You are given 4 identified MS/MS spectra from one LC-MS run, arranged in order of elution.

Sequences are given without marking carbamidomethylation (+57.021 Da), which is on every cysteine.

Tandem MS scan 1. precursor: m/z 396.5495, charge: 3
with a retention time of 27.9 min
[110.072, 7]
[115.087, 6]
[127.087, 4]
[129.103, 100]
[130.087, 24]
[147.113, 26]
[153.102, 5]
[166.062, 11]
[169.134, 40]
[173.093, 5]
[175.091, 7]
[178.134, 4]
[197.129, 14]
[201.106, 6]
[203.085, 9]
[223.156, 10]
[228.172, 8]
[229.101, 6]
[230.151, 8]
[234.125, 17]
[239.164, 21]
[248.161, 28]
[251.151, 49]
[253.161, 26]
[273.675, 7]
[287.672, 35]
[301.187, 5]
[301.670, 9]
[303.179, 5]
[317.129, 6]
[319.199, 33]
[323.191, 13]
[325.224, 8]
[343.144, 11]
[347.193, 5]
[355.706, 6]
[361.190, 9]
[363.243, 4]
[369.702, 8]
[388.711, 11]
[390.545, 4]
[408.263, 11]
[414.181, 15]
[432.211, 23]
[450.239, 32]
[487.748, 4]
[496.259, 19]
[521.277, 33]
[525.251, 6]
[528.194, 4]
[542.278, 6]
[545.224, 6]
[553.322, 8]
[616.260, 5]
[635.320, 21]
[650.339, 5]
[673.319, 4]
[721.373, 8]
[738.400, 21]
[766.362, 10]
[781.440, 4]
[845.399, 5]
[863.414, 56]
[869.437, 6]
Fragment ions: 147.11 -> y1 +K; 248.16 -> y2 +T; 319.20 -> y3 +A; 450.24 -> y4 +M; 521.28 -> y5 +A; 635.32 -> y6 +N; 766.36 -> y7 +M; 863.41 -> y8 +P; 432.21 -> y8 2+; 496.26 -> y9 2+ +K; 197.13 -> b2 +PV; 325.22 -> b3 +K; 553.32 -> b5 +PM; 738.40 -> b7 +NA; 369.70 -> b7 2+; 869.44 -> b8 +M; 129.10 -> y1-H2O; 130.09 -> y1-NH3; 230.15 -> y2-H2O; 301.19 -> y3-H2O; 845.40 -> y8-H2O; 487.75 -> y9-NH3 2+; 650.34 -> b6-NH3; 721.37 -> b7-NH3; 361.19 -> b7-NH3 2+; 169.13 -> a2; 390.55 -> precursor-H2O 3+; 173.09 -> int(AT); 175.09 -> int(AM-CO); 201.11 -> int(PM-CO); 203.09 -> int(AM); 228.17 -> int(VK); 229.10 -> int(PM); 317.13 -> int(MNA); 343.14 -> int(PMN); 414.18 -> int(PMNA); 545.22 -> int(PMNAM); 616.26 -> int(PMNAMA)
Ranked matches:
  PVKPMNAMATK (almost certain, 99%)

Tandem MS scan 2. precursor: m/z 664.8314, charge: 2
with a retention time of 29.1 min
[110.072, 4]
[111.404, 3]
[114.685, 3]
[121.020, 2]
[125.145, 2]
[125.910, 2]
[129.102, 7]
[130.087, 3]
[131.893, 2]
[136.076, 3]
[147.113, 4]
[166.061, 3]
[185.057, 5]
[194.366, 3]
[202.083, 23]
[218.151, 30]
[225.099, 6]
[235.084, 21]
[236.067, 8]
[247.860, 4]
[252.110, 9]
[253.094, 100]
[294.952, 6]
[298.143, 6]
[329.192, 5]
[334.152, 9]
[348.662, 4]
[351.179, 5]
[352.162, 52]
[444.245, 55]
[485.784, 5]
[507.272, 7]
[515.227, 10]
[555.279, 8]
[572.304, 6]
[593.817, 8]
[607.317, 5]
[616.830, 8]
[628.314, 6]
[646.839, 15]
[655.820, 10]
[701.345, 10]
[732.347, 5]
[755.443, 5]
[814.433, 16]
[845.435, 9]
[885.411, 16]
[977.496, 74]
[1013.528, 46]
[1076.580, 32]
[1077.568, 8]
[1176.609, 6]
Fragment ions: 147.11 -> y1 +K; 218.15 -> y2 +A; 444.25 -> y4 +PE; 572.30 -> y5 +Q; 701.35 -> y6 +E; 351.18 -> y6 2+; 814.43 -> y7 +L; 977.50 -> y8 +Y; 607.32 -> y10 2+ +HV; 253.09 -> b2 +N(+0.98)H; 352.16 -> b3 +V; 515.23 -> b4 +Y; 628.31 -> b5 +L; 885.41 -> b7 +EQ; 129.10 -> y1-H2O; 130.09 -> y1-NH3; 555.28 -> y5-NH3; 235.08 -> b2-H2O; 236.07 -> b2-NH3; 334.15 -> b3-H2O; 225.10 -> a2; 655.82 -> precursor-H2O 2+; 298.14 -> int(PEA); 110.07 -> imm. H; 136.08 -> imm. Y
Ranked matches:
  N(+0.98)HVYLEQPEAK (almost certain, 99%)

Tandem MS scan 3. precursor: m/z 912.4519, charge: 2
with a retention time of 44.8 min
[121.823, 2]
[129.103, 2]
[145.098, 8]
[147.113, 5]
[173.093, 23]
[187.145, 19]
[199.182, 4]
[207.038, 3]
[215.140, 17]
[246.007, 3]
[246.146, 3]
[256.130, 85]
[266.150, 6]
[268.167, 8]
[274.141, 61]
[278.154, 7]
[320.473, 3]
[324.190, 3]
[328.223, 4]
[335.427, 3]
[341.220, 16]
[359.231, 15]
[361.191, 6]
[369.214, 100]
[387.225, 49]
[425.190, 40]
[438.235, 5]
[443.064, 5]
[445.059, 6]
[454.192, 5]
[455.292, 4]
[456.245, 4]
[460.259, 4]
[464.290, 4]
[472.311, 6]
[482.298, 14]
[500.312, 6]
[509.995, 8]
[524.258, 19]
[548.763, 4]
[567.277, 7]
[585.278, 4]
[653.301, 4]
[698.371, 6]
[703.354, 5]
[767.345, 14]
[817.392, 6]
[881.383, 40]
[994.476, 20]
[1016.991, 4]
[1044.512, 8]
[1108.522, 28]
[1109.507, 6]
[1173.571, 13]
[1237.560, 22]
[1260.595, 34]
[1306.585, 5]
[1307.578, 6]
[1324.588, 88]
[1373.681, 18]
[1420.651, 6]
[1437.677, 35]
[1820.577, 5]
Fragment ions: 147.11 -> y1 +K; 278.15 -> y2 +M; 425.19 -> y3 +M(+15.99); 524.26 -> y4 +V; 653.30 -> y5 +E; 767.35 -> y6 +N; 881.38 -> y7 +N; 994.48 -> y8 +L; 1108.52 -> y9 +N; 1237.56 -> y10 +E; 1324.59 -> y11 +S; 1437.68 -> y12 +I; 173.09 -> b2 +TA; 274.14 -> b3 +T; 387.23 -> b4 +I; 500.31 -> b5 +I; 129.10 -> y1-H2O; 361.19 -> y3-CH4SO; 460.26 -> y4-CH4SO; 817.39 -> y7-CH4SO; 1044.51 -> y9-CH4SO; 1260.60 -> y11-CH4SO; 1306.59 -> y11-H2O; 1307.58 -> y11-NH3; 1373.68 -> y12-CH4SO; 1420.65 -> y12-NH3; 256.13 -> b3-H2O; 369.21 -> b4-H2O; 482.30 -> b5-H2O; 698.37 -> b7-H2O; 145.10 -> a2; 246.15 -> a3; 359.23 -> a4; 187.15 -> int(TI-CO); 215.14 -> int(TI); 328.22 -> int(TII)
Ranked matches:
  TATIISENLNNEVM(+15.99)MK (highly likely, 95%)
  TATIISENLNNEVMM(+15.99)K (less likely, 5%)
The peaks do not settle the modification site.

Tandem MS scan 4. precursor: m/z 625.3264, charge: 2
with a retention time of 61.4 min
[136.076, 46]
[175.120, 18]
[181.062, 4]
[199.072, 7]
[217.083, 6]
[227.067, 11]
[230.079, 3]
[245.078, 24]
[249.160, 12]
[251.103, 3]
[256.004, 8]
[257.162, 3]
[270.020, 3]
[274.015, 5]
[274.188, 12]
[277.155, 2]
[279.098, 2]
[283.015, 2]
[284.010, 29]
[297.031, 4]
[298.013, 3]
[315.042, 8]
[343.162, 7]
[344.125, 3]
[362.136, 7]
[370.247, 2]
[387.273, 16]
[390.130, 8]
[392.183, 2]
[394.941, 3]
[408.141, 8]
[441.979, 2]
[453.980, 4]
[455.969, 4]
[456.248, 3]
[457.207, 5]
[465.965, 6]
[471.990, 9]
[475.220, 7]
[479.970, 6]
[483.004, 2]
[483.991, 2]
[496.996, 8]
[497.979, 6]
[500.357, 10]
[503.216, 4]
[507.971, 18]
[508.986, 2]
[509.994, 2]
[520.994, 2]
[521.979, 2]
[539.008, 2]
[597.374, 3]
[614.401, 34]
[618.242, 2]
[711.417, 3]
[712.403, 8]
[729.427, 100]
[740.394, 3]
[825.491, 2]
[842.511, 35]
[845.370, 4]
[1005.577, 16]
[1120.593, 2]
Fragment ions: 175.12 -> y1 +R; 274.19 -> y2 +V; 387.27 -> y3 +L; 500.36 -> y4 +L; 614.40 -> y5 +N; 729.43 -> y6 +D; 842.51 -> y7 +I; 1005.58 -> y8 +Y; 1120.59 -> y9 +D; 245.08 -> b2 +ED; 408.14 -> b3 +Y; 257.16 -> y2-NH3; 370.25 -> y3-NH3; 597.37 -> y5-NH3; 711.42 -> y6-H2O; 712.40 -> y6-NH3; 825.49 -> y7-NH3; 227.07 -> b2-H2O; 390.13 -> b3-H2O; 503.22 -> b4-H2O; 618.24 -> b5-H2O; 845.37 -> b7-H2O; 217.08 -> a2; 230.08 -> int(DN); 249.16 -> int(YI-CO); 251.10 -> int(DY-CO); 277.16 -> int(YI); 279.10 -> int(DY); 343.16 -> int(IDN); 392.18 -> int(DYI); 456.25 -> int(IDNL); 136.08 -> imm. Y
Ranked matches:
  EDYIDNLLVR (almost certain, 99%)

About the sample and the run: The analysed material came from Homo sapiens. MS/MS fragmentation: HCD.